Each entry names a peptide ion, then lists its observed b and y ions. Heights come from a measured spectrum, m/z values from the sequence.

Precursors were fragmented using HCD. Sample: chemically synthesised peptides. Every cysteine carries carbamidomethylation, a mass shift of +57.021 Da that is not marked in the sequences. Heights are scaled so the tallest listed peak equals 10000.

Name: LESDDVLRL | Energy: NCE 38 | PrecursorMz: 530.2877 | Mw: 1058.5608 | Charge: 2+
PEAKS
- (946.484 3062) [y8]
- (928.473 1214) [b8]
- (817.441 10000) [y7]
- (730.409 1400) [y6]
- (615.382 3584) [y5]
- (560.220 50) [b5]
- (500.355 3596) [y4]
- (401.287 1281) [y3]
- (330.166 96) [b3]
- (288.203 1130) [y2]
- (243.134 2512) [b2]
- (132.102 87) [y1]

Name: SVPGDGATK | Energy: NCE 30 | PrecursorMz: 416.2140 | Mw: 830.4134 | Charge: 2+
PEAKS
- (645.320 5869) [y7]
- (548.267 2094) [y6]
- (491.246 526) [y5]
- (376.219 598) [y4]
- (323.164 10000) [y7 2+]
- (248.160 371) [y2]
- (187.108 1193) [b2]
- (147.113 936) [y1]

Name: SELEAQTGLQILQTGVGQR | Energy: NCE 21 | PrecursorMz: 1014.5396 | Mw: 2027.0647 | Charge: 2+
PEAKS
- (1668.880 2693) [b16]
- (1569.871 2001) [y15]
- (1512.790 1768) [b14]
- (1498.834 2891) [y14]
- (1411.743 2666) [b13]
- (1370.775 6646) [y13]
- (1283.684 3428) [b12]
- (1269.727 8037) [y12]
- (1212.706 1638) [y11]
- (1170.600 5498) [b11]
- (1099.622 7515) [y10]
- (1057.516 3992) [b10]
- (971.563 7334) [y9]
- (929.457 3865) [b9]
- (906.502 1752) [y17 2+]
- (858.479 10000) [y8]
- (849.960 1174) [y16 2+]
- (816.373 1477) [b8]
- (785.439 2847) [y15 2+]
- (759.352 5454) [b7]
- (749.920 790) [y14 2+]
- (745.395 9868) [y7]
- (658.304 3792) [b6]
- (617.337 9360) [y6]
- (530.246 3381) [b5]
- (516.289 6626) [y5]
- (459.267 959) [y4]
- (459.209 2330) [b4]
- (360.199 9951) [y3]
- (330.166 1350) [b3]
- (303.178 1464) [y2]
- (217.082 450) [b2]
- (175.119 2617) [y1]

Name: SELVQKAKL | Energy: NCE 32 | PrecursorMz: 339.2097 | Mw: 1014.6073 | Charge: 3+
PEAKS
- (799.540 341) [y7]
- (686.456 7959) [y6]
- (587.388 6919) [y5]
- (459.329 9854) [y4]
- (400.274 1030) [y7 2+]
- (343.732 2700) [y6 2+]
- (331.234 6592) [y3]
- (330.166 2524) [b3]
- (294.197 788) [y5 2+]
- (260.197 8594) [y2]
- (217.082 10000) [b2]
- (132.102 5322) [y1]

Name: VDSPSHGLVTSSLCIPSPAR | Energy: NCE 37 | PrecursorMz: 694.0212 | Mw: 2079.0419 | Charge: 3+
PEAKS
- (1440.679 112) [b14]
- (1280.648 228) [b13]
- (1167.564 404) [b12]
- (1087.556 264) [y10]
- (1080.532 180) [b11]
- (1000.524 293) [y9]
- (993.500 334) [b10]
- (913.492 385) [y8]
- (892.452 1053) [b9]
- (800.408 2485) [y7]
- (793.384 1222) [b8]
- (680.300 481) [b7]
- (640.378 1346) [y6]
- (623.278 318) [b6]
- (527.294 10000) [y5]
- (430.241 948) [y4]
- (397.196 121) [b8 2+]
- (343.209 952) [y3]
- (302.135 92) [b3]
- (264.150 606) [y5 2+]
- (215.103 543) [b2]
- (175.119 1060) [y1]

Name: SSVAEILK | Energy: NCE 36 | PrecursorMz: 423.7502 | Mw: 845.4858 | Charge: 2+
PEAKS
- (759.461 544) [y7]
- (672.429 2649) [y6]
- (573.361 9868) [y5]
- (502.324 2427) [y4]
- (474.219 92) [b5]
- (373.281 3794) [y3]
- (345.177 175) [b4]
- (336.718 47) [y6 2+]
- (287.184 166) [y5 2+]
- (274.140 461) [b3]
- (260.197 10000) [y2]
- (175.071 5444) [b2]
- (147.113 6694) [y1]

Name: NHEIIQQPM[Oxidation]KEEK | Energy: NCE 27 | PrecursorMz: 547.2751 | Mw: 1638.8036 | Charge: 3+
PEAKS
- (1033.498 301) [y8]
- (905.440 682) [y7]
- (863.437 1692) [b7]
- (777.381 9507) [y6]
- (763.388 299) [y12 2+]
- (747.356 1521) [b12 2+]
- (735.378 3279) [b6]
- (694.858 10000) [y11 2+]
- (682.835 4385) [b11 2+]
- (680.328 600) [y5]
- (630.337 2715) [y10 2+]
- (607.320 5269) [b5]
- (573.795 1599) [y9 2+]
- (533.293 398) [y4]
- (517.253 822) [y8 2+]
- (494.236 4458) [b4]
- (453.223 175) [y7 2+]
- (432.222 789) [b7 2+]
- (405.198 339) [y3]
- (389.194 3708) [y6 2+]
- (381.152 2266) [b3]
- (368.193 2676) [b6 2+]
- (304.164 557) [b5 2+]
- (276.155 3765) [y2]
- (252.109 6997) [b2]
- (147.113 1694) [y1]

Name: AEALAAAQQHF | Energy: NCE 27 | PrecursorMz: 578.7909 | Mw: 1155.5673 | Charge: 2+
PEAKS
- (956.495 3599) [y9]
- (885.458 2529) [y8]
- (772.374 10000) [y7]
- (701.337 6099) [y6]
- (630.299 3809) [y5]
- (598.320 231) [b7]
- (559.262 1062) [y4]
- (527.282 613) [b6]
- (478.751 251) [y9 2+]
- (456.245 931) [b5]
- (431.204 620) [y3]
- (386.690 405) [y7 2+]
- (385.208 1615) [b4]
- (303.145 1252) [y2]
- (272.124 6851) [b3]
- (201.087 4873) [b2]
- (166.086 2944) [y1]